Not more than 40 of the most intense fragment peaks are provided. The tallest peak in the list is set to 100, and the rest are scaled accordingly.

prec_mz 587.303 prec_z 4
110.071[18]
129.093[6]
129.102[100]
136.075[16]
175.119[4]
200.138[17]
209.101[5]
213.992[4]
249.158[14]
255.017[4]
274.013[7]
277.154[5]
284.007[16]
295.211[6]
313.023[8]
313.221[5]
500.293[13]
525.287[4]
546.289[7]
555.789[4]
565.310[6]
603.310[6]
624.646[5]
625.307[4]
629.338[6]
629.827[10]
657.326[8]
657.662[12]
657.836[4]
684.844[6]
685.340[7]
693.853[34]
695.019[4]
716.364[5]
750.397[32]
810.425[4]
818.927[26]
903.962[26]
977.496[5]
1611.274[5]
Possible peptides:
* AKLYSM[Oxidation]HLEEEINKRQNAR (0.90)
Modifications: oxidation on M6
Elemental formula: C99H164N32O32S
Intensity explained: 47%
Source protein: Peptide chain release factor 1-like, mitochondrial (MTRF1L, Q9UGC7)
Position in protein: 293-311
Taxon: Homo sapiens
Order not fixed by the main ion series: A1-K2, Y4-M6, I12-A18
Annotated peaks:
y11++: 693.853
y12++: 750.397
y13++: 818.927
immonium H: 110.071
b2: 200.138
immonium Y: 136.075
LY-CO internal: 249.158
y8++: 500.293
y13+++: 546.289
y11-NH3++: 685.340
y10++: 629.338
b3-H2O: 295.211
y11-H2O++: 684.844
b3: 313.221
y17+++: 716.364
LY internal: 277.154
y13-NH3++: 810.425
y1: 175.119

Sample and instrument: Organism: Homo sapiens. Proteolysis: trypsin. Fragmentation | HCD.